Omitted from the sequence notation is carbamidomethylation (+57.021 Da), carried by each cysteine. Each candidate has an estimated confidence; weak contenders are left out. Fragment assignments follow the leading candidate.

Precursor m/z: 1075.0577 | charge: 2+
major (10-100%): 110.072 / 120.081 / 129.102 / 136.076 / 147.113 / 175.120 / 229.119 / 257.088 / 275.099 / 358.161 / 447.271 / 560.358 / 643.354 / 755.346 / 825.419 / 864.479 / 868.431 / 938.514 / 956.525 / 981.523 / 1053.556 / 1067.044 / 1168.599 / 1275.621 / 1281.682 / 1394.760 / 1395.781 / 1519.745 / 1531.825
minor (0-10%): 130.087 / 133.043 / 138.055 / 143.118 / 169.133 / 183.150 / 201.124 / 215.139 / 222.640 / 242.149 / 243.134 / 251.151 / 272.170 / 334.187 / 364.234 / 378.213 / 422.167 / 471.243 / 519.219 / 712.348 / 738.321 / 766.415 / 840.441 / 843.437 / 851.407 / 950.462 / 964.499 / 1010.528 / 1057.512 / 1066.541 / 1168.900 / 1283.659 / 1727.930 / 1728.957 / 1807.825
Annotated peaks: 175.12 = y1, 643.35 = y7, 843.44 = y9, 956.53 = y10, 1168.60 = y12, 1281.68 = y13, 1394.76 = y14, 1531.83 = y15, 766.42 = y15++, 1727.93 = y17, 864.48 = y17++, 275.10 = b3, 422.17 = b4, 519.22 = b5, 755.35 = b7, 868.43 = b8, 981.52 = b9, 825.42 = y9-H2O, 938.51 = y10-H2O, 257.09 = b3-H2O, 840.44 = a8, 1066.54 = precursor-NH3++, 251.15 = internal HL, 334.19 = internal PVH, 364.23 = internal HLL, 447.27 = internal PVHL, 560.36 = internal PVHLL, 110.07 = immonium H, 120.08 = immonium F, 1067.04 = precursor-NH3++ 13C
Candidate: (+43.01)-SSGFPVHLLPDIAEPGSVAGR, almost certain, 99%
Molecular formula: C95H149N27O30
Calculated monoisotopic mass: 2148.0964 Da
Bond coverage: 11 of 20
Organism: Homo sapiens
Measured neutral mass: 2148.101 Da
Order not fixed by the main ion series: S1-G3, P10-D11, A13-E14, P15-G20
Likely also present: VEELCPFPLDSLQQEMSK, charge 2, m/z 1075.51; its peaks: 147.11 = y1, 229.12 = b2, 358.16 = b3, 471.24 = b4, 950.46 = y8, 1275.62 = y11, 1519.75 = y13

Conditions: Sample from Homo sapiens. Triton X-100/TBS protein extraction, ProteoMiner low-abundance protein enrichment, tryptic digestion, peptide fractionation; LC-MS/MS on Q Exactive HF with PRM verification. The sample: material: liver tissue; method: LC-MS/MS, Q Exactive HF. The proteins had been digested by trypsin. The spectra were recorded with HCD fragmentation.